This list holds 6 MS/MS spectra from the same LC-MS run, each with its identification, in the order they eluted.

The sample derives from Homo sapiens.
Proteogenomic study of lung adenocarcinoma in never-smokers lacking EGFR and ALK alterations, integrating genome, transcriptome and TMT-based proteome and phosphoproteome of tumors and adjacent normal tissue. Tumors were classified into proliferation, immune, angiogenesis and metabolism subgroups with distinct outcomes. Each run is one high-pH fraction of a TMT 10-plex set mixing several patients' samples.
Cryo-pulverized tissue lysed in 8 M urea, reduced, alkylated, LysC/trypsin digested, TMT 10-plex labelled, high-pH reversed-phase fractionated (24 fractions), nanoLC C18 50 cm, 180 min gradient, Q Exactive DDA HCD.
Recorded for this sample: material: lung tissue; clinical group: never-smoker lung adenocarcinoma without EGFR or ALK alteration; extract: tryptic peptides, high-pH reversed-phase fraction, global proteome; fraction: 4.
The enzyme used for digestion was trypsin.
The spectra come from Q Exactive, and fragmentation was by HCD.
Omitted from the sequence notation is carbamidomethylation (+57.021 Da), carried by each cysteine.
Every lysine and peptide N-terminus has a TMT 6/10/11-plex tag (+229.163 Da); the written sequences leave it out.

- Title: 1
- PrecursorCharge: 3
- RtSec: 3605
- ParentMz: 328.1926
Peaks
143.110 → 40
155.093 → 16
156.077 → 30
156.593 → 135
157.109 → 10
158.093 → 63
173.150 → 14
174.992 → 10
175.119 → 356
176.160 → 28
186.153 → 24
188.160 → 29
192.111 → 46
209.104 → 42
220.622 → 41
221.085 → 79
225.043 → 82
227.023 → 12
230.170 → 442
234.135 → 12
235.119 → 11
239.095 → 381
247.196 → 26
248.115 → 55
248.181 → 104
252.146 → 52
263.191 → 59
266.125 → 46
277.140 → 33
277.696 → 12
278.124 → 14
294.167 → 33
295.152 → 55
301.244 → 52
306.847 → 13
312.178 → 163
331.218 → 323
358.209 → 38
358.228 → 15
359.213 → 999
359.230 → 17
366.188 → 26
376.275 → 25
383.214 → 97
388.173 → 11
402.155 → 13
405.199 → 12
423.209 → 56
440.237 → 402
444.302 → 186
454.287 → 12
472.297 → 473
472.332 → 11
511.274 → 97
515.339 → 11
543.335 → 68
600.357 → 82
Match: ELAGAHR
Chance of being right: 0.99
Mods: only the fixed ones
From protein: BRCA2 and CDKN1A-interacting protein (BCCIP, Q9P287)
Neutral mass: 981.556 Da
Stretches of unproven order: none
Assignments: 359.21 b1, 472.30 b2, 230.17 cleaved tag, 440.24 y4, 175.12 y1, 331.22 a1, 444.30 a2, 312.18 y2, 156.59 y2^2, 511.27 y5, 383.21 y3, 600.36 b4, 543.34 b3, 158.09 y1-NH3, 423.21 y4-NH3, 295.15 y2-NH3, 192.11 y3^2, 266.13 internal-GAH, 209.10 internal-AH, 220.62 y4^2, 294.17 y2-H2O, 366.19 y3-NH3, 454.29 b2-H2O, 515.34 a3, 157.11 y1-H2O

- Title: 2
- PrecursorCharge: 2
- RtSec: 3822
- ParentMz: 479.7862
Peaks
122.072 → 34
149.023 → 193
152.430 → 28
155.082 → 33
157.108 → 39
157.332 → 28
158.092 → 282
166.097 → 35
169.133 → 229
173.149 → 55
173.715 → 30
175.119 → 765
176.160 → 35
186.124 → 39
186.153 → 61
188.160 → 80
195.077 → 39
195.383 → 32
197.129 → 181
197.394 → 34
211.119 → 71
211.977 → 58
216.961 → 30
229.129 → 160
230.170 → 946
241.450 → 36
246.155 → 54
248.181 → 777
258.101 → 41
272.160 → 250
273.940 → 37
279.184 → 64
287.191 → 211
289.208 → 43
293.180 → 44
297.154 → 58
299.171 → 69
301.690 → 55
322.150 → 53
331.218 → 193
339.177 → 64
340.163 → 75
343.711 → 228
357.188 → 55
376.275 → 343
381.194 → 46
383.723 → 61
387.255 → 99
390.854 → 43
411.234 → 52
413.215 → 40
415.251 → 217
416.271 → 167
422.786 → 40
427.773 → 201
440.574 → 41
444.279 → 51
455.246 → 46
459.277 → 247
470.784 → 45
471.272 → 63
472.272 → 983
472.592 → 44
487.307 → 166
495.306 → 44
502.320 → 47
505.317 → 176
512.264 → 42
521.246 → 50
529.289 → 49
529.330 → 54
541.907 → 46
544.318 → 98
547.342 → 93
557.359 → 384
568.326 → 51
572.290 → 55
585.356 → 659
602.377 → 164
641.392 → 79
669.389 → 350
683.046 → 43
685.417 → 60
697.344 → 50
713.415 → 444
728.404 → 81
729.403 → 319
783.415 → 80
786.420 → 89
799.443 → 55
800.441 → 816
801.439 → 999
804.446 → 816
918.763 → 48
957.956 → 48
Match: GQGIQAR
Chance of being right: 0.98
Mods: only the fixed ones
From protein: Zinc finger MYM-type protein 4 (ZMYM4, Q5VZL5)
Neutral mass: 957.558 Da
Stretches of unproven order: none
Assignments: 472.27 b3, 230.17 cleaved tag, 175.12 y1, 585.36 b4, 713.42 b5, 557.36 a4, 158.09 y1-NH3, 415.25 b2, 287.19 b1, 229.13 y2-NH3, 387.26 a2, 544.32 y5, 299.17 internal-QGI, 471.27 prec-NH3^2, 685.42 a5, 357.19 y3-NH3, 246.16 y2, 444.28 a3, 568.33 b4-NH3, 455.25 b3-NH3, 470.78 prec-H2O^2, 157.11 y1-H2O

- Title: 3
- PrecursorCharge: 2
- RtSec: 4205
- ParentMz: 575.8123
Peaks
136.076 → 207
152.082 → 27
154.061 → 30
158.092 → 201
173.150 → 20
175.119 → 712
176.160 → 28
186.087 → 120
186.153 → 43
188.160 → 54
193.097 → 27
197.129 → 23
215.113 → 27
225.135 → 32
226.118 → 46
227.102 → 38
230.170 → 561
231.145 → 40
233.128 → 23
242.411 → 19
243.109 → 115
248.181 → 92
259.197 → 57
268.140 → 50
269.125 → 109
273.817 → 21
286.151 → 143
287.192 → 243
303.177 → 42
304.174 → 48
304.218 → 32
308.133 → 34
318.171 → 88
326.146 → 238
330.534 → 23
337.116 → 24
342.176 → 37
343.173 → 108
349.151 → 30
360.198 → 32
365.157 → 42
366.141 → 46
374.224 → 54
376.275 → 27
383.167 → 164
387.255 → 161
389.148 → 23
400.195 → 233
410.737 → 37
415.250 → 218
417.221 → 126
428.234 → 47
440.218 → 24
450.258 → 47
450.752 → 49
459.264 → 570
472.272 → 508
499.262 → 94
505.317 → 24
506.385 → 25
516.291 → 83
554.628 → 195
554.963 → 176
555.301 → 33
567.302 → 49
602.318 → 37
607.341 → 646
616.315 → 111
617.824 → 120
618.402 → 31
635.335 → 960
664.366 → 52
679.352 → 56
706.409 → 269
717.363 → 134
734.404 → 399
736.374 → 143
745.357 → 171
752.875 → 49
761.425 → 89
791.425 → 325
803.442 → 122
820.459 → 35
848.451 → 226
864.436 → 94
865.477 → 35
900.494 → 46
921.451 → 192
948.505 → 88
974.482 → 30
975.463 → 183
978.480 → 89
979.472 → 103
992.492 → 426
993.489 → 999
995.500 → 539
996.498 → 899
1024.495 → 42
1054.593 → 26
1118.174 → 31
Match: GQGYVGGQR
Chance of being right: 0.99
Mods: only the fixed ones
From protein: Heterogeneous nuclear ribonucleoprotein U-like protein 2 (HNRNPUL2, Q1KMD3)
Neutral mass: 1149.610 Da
Stretches of unproven order: none
Assignments: 635.34 b4, 175.12 y1, 607.34 a4, 230.17 cleaved tag, 472.27 b3, 734.40 b5, 791.43 b6, 706.41 a5, 287.19 b1, 400.20 y4-NH3, 848.45 b7, 415.25 b2, 136.08 Y immonium, 158.09 y1-NH3, 387.26 a2, 286.15 y2-NH3, 736.37 y7, 417.22 y4, 243.11 internal-GGQ, 343.17 y3-NH3, 499.26 y5-NH3, 864.44 y8, 516.29 y5, 259.20 a1, 679.35 y6, 567.30 prec-NH3^2, 303.18 y2, 342.18 internal-VGGQ, 360.20 y3, 349.15 internal-QGY

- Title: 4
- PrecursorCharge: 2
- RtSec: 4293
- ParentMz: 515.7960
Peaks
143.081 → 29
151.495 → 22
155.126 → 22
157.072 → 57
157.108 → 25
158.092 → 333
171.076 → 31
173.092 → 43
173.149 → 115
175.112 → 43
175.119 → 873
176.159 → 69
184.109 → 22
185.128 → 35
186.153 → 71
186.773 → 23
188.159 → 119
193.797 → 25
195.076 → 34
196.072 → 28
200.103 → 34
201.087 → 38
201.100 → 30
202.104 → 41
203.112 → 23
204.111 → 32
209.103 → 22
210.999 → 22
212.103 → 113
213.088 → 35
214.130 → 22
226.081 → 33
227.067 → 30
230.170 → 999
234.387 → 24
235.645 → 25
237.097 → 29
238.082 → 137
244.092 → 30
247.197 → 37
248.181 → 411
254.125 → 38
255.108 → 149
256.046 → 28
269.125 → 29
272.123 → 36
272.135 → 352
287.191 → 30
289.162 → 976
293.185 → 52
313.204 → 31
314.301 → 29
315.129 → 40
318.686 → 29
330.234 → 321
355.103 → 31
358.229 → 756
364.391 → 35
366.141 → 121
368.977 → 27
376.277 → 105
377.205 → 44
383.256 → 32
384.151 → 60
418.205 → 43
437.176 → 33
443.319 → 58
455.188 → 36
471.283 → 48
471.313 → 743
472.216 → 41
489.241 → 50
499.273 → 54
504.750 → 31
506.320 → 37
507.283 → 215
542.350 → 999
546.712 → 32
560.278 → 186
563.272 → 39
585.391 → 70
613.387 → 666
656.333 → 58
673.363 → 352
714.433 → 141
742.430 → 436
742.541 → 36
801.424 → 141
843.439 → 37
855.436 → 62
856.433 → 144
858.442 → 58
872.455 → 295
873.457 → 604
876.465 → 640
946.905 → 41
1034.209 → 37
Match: QLAAENR
Chance of being right: 0.99
Mods: only the fixed ones
From protein: Myosin-9 (MYH9, P35579)
Neutral mass: 1029.577 Da
Stretches of unproven order: none
Assignments: 230.17 cleaved tag, 542.35 b3, 289.16 y2, 175.12 y1, 358.23 b1, 471.31 b2, 613.39 b4, 742.43 b5, 673.36 y6, 272.14 y2-NH3, 158.09 y1-NH3, 330.23 a1, 507.28 prec-NH3^2, 560.28 y5, 714.43 a5, 585.39 a4, 443.32 a2, 656.33 y6-NH3, 489.24 y4, 173.09 internal-AE-CO, 418.21 y3, 472.22 y4-NH3, 315.13 internal-AEN, 201.09 internal-AE, 272.12 internal-AAE, 185.13 internal-LA, 226.08 internal-EN-H2O, 244.09 internal-EN, 143.08 internal-AA, 157.11 y1-H2O

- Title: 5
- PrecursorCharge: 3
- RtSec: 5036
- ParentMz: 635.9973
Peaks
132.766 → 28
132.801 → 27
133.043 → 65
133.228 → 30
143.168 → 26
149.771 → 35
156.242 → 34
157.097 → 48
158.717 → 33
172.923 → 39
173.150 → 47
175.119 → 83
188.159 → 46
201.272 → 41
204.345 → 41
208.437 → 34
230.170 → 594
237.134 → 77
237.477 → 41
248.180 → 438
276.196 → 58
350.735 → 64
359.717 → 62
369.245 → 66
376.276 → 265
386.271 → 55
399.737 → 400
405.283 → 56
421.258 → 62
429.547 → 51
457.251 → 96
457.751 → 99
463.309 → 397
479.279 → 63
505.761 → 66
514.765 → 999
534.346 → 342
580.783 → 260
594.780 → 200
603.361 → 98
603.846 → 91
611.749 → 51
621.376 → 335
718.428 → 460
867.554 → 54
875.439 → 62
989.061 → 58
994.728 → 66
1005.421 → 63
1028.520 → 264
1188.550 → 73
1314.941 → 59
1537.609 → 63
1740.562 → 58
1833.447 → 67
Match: RPISDDDCPSASK
Chance of being right: 0.99
Mods: only the fixed ones
From protein: E3 ubiquitin-protein ligase UHRF2 (UHRF2, Q96PU4)
Neutral mass: 1904.970 Da
Stretches of unproven order: P2-D5
Assignments: 514.77 b7^2, 230.17 cleaved tag, 718.43 y5, 399.74 b5^2, 463.31 y2, 534.35 y3, 621.38 y4, 376.28 y1, 1028.52 b7, 594.78 b8^2, 457.75 b6^2 13C, 603.36 y4-H2O, 457.25 b6^2, 1188.55 b8, 505.76 b7-H2O^2, 133.04 C(cam) immonium, 359.72 y5^2, 386.27 b1

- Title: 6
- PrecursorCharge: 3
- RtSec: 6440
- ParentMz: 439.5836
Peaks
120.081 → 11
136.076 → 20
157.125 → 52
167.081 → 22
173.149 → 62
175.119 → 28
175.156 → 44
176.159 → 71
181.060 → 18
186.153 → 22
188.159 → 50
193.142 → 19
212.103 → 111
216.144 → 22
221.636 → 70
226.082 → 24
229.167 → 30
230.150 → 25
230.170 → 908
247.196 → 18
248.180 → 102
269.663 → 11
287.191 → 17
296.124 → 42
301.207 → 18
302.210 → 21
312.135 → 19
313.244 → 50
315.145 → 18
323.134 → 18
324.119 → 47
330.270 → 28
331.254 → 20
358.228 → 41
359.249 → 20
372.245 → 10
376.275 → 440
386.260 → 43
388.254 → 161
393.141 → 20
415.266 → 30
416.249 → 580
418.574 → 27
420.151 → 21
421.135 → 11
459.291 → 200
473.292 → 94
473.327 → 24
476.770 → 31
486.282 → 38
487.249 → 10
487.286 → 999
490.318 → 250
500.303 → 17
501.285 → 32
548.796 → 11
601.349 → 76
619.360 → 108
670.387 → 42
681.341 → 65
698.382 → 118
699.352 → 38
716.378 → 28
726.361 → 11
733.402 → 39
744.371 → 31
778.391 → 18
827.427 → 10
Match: WAPNENK
Chance of being right: 0.99
Mods: only the fixed ones
From protein: Actin-related protein 2/3 complex subunit 1B (ARPC1B, O15143)
Neutral mass: 1315.729 Da
Stretches of unproven order: none
Assignments: 487.29 b2, 230.17 cleaved tag, 416.25 b1, 376.28 y1, 490.32 y2, 459.29 a2, 388.25 a1, 698.38 b4, 212.10 internal-PN, 619.36 y3, 473.29 y2-NH3, 601.35 y3-H2O, 670.39 a4, 733.40 y4, 716.38 y4-NH3, 359.25 y1-NH3, 827.43 b5